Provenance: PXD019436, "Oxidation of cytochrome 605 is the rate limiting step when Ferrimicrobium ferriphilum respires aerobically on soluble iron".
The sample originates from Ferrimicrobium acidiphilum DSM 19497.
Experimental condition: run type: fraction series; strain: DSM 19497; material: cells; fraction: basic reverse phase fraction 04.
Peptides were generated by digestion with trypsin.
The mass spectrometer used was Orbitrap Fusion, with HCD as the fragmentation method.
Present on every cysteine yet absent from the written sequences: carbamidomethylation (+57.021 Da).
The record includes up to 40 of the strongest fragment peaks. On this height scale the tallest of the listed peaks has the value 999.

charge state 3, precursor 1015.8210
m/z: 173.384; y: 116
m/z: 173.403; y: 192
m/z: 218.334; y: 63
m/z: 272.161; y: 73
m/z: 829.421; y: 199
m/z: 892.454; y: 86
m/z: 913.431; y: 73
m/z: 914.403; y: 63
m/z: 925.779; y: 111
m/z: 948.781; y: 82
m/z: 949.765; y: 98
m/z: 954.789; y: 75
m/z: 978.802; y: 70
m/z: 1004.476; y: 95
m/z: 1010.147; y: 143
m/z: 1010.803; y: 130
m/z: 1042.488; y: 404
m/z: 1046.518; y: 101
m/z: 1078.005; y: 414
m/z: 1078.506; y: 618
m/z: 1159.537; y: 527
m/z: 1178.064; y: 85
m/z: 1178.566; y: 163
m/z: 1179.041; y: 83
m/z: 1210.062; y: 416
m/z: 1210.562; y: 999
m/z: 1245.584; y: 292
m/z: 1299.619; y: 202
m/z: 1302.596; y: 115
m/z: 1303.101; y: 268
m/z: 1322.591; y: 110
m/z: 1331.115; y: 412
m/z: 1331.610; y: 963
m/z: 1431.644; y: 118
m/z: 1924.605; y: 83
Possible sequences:
#1 IASIGNATYAGSDSEAVVSYRPGDLAM[Oxidation]GEK, 0.90
Modifications: oxidation on M27 | Formula: C129H205N35O48S | Share of listed intensity explained: 73% | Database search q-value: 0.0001 | From protein: Putative transcriptional regulator YvhJ (yvhJ, A0A0D8FXJ1) | Location: 408-437
Matched peaks:
m/z: 173.384; y: 116; annotation: n/a
m/z: 173.403; y: 192; annotation: n/a
m/z: 218.334; y: 63; annotation: n/a
m/z: 272.161; y: 73; annotation: b3
m/z: 829.421; y: 199; annotation: n/a
m/z: 892.454; y: 86; annotation: n/a
m/z: 913.431; y: 73; annotation: n/a
m/z: 914.403; y: 63; annotation: n/a
m/z: 925.779; y: 111; annotation: n/a
m/z: 948.781; y: 82; annotation: n/a
m/z: 949.765; y: 98; annotation: n/a
m/z: 954.789; y: 75; annotation: n/a
m/z: 978.802; y: 70; annotation: n/a
m/z: 1004.476; y: 95; annotation: n/a
m/z: 1010.147; y: 143; annotation: p-17^3+
m/z: 1010.803; y: 130; annotation: n/a
m/z: 1042.488; y: 404; annotation: y20^2+
m/z: 1046.518; y: 101; annotation: n/a
m/z: 1078.005; y: 414; annotation: y21^2+
m/z: 1078.506; y: 618; annotation: y21^2+ isotope
m/z: 1159.537; y: 527; annotation: y22^2+
m/z: 1178.064; y: 85; annotation: y23-64^2+
m/z: 1178.566; y: 163; annotation: y23-64^2+ isotope
m/z: 1179.041; y: 83; annotation: n/a
m/z: 1210.062; y: 416; annotation: y23^2+
m/z: 1210.562; y: 999; annotation: y23^2+ isotope
m/z: 1245.584; y: 292; annotation: y24^2+
m/z: 1299.619; y: 202; annotation: n/a
m/z: 1302.596; y: 115; annotation: y25^2+
m/z: 1303.101; y: 268; annotation: y25^2+ isotope
m/z: 1322.591; y: 110; annotation: n/a
m/z: 1331.115; y: 412; annotation: y26^2+
m/z: 1331.610; y: 963; annotation: y26^2+ isotope
m/z: 1431.644; y: 118; annotation: n/a
m/z: 1924.605; y: 83; annotation: n/a